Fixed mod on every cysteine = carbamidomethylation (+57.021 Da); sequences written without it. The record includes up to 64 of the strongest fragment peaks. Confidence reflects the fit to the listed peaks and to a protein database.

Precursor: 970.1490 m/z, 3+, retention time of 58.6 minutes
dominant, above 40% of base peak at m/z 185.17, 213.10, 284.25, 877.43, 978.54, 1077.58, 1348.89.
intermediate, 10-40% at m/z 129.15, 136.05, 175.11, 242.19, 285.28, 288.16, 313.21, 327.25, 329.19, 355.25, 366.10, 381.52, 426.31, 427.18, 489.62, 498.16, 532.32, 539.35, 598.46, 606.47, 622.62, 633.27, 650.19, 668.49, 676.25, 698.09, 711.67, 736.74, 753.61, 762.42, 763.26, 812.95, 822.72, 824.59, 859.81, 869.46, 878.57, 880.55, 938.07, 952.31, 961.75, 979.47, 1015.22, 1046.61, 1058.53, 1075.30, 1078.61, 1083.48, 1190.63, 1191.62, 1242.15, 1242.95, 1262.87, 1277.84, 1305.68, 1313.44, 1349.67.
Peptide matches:
1. IVAAATESHPAFSASYDLVTDETGATKR | very high
Modifications: none
Monoisotopic mass: 2907.4250 Da
Bonds covered: 16 of 27
Residues whose order the peaks leave open: I1-V2, T6-S8, P10-F12, S13-Y16, G24-K27
Peak identities: immonium Y at 136.05, y1 at 175.11, a2 at 185.17, b2 at 213.10, b3 at 284.25, a4 at 327.25, b4 at 355.25, b5 at 426.31, y5 at 532.32, y10^2+ at 539.35, b12^2+ at 598.46, y6 at 633.27, b14-H2O^2+ at 668.49, y7 at 762.42, y7 isotope at 763.26, b17^2+ at 859.81, y8 at 877.43, y8 isotope at 878.57, b9 at 880.55, y9 at 978.54, y9 isotope at 979.47, y19^2+ at 1015.22, y10 at 1077.58, y10 isotope at 1078.61, y20^2+ at 1083.48, y11 at 1190.63, y23^2+ at 1242.15, y24^2+ at 1277.84, y12 at 1305.68, y25^2+ at 1313.44, y26^2+ at 1348.89

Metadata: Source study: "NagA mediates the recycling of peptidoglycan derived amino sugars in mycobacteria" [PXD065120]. The sample derives from Mycolicibacterium smegmatis. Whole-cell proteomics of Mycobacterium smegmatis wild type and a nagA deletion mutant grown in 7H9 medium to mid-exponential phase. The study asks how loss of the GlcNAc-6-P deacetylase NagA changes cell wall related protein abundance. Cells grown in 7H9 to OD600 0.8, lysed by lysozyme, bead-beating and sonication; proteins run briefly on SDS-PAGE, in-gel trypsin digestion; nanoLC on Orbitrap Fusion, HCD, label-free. Sample conditions: material: whole cells; medium: Middlebrook 7H9; time: mid-exponential phase (OD600 0.8); genotype: nagA deletion mutant. Cleavage enzyme: trypsin. The instrument was Orbitrap Fusion. Fragments were measured at unit resolution, so match them within 0.5 m/z.